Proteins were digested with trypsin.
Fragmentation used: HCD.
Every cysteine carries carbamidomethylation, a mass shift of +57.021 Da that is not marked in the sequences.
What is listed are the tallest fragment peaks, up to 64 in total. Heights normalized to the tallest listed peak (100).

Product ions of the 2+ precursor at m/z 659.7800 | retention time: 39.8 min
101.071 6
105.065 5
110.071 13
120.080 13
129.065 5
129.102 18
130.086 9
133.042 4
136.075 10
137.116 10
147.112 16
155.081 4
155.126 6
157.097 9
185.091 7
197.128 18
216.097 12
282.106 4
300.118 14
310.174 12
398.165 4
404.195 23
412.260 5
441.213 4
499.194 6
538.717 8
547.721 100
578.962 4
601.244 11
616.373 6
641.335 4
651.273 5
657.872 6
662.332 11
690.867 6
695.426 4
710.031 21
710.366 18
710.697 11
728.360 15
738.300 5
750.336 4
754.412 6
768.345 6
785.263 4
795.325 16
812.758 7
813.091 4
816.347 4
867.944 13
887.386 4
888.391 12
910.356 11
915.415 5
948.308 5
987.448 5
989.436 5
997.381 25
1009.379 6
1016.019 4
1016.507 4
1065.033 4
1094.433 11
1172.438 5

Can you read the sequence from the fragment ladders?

A precursor at m/z 659.7800 with charge 2+ means a neutral mass of 1317.545 Da.

The y ladder begins at 19.018 (water plus a proton) and is read from the C-terminus:
y1 147.112: +128.094 = K
y2 310.174: +163.062 = Y
y3 441.213: +131.039 = M
y4 601.244: +160.031 = C(+57.02)
y5 738.300: +137.056 = H
y6 795.325: +57.025 = G
y7 910.356: +115.031 = D
y8 997.381: +87.025 = S
y9 1094.433: +97.052 = P
From the end of the y ladder to the whole peptide (MH+): 224.12 = a gap, not read here

b ladder as read from the N-terminus, with a proton (1.007) as the base:
b 1009.379: +1008.372 = a gap, not read here
b 1172.438: +163.059 = Y
Subtracting water and the last b ion from MH+: 128.10 = K

Result: [gap 224.12]PSDGHCMYK, incomplete where a mass is shown.

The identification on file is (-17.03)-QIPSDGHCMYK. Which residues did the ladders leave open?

- (-17.03)-QI: calculated 224.116, observed 224.12
Total: 1317.548 Da calculated, 1317.545 Da from the precursor.

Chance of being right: 0.99
Ion assignments:
mz,ion
547.721,y9++
997.381,y8
197.128,a2
129.102,y1-H2O
147.112,y1
795.325,y6
300.118,internal PSD
110.071,imm H
310.174,y2
1094.433,y9
910.356,y7
601.244,y4
136.075,imm Y
157.097,internal PS-CO
130.086,y1-NH3
538.717,y9-H2O++
185.091,internal PS
101.071,imm Q
499.194,y8++
1009.379,b9
1172.438,b10
738.300,y5
133.042,imm C(cam)
282.106,internal PSD-H2O
398.165,y6++
441.213,y3